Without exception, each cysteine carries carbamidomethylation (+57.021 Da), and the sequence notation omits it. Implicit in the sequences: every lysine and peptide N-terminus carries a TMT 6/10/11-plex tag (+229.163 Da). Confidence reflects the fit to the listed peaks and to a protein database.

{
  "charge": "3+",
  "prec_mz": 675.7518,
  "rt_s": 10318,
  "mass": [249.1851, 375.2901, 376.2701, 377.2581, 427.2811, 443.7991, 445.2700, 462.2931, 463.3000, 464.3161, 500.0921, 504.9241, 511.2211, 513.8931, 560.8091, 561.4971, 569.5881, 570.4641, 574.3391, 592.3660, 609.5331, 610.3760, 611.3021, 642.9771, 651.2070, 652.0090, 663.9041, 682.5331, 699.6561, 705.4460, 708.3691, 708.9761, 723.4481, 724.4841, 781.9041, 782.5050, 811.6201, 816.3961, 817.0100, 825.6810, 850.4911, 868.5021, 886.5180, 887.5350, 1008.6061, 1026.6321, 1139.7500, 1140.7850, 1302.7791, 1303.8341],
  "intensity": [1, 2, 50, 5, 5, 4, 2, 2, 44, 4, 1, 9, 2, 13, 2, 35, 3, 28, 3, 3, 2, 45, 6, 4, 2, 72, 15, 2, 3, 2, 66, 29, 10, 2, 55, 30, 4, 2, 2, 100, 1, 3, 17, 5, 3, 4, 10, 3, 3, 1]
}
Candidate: LIILENTIYLFSK (secure)
Theoretical neutral mass: 2024.2327 Da; Mass error: +0.4 ppm; Share of listed intensity explained: 28%; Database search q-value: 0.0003; Species: Homo sapiens; Measured neutral mass: 2024.234 Da; Order not fixed by the main ion series: L1-L4, E5-T7
Assigned peaks: 376.2701 = y1 | 463.3000 = y2 | 592.3660 = y3-H2O | 610.3760 = y3 | 682.5331 = b4 | 705.4460 = y4-H2O | 723.4481 = y4 | 868.5021 = y5-H2O | 886.5180 = y5 | 887.5350 = y5 13C | 1008.6061 = b7-H2O | 1026.6321 = b7 | 1139.7500 = b8 | 1302.7791 = b9

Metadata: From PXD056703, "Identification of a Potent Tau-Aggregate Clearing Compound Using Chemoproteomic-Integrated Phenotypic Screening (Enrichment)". Organism of origin: Homo sapiens. The sample: strain: SH-SY5Y; material: cell lysate; extract: streptavidin enrichment of probe-labelled proteins. Peptides were produced with trypsin as the protease. Mass spectrometer: Orbitrap Fusion Lumos. Fragmentation method: CID.